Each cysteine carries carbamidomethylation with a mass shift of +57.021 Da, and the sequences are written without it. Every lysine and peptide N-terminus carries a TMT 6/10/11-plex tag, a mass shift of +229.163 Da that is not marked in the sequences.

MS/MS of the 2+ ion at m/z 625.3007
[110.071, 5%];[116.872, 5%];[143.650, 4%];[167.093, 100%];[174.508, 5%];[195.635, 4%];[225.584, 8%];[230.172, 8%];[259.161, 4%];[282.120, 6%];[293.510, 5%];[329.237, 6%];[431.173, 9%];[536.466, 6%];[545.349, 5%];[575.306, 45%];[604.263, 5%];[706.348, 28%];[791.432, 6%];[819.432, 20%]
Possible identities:
* VMDMLHSMG - 98%
Molecular formula: C49[13C]4H89N12[15N]O15S3
Mass error: +0.1 ppm
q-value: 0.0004
From protein: Pyridoxal kinase (PDXK, O00764)
Position in protein: 171-179
Measured neutral mass: 1248.587 Da
Order not shown by the fragments: M2-D3, H6-G9
Labelled peaks: 110.071: immonium H, 230.172: tag ion, 329.237: b1, 431.173: y4, 575.306: b3, 706.348: b4, 791.432: a5, 819.432: b5

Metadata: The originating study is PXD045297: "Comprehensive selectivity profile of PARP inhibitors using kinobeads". Sample source (organism): Homo sapiens. Conditions of this sample: material: lysate mix of HEK293, K-562, HepG2 cells and placenta; method: kinobeads pull-down, TMT labelled. The digesting enzyme was trypsin.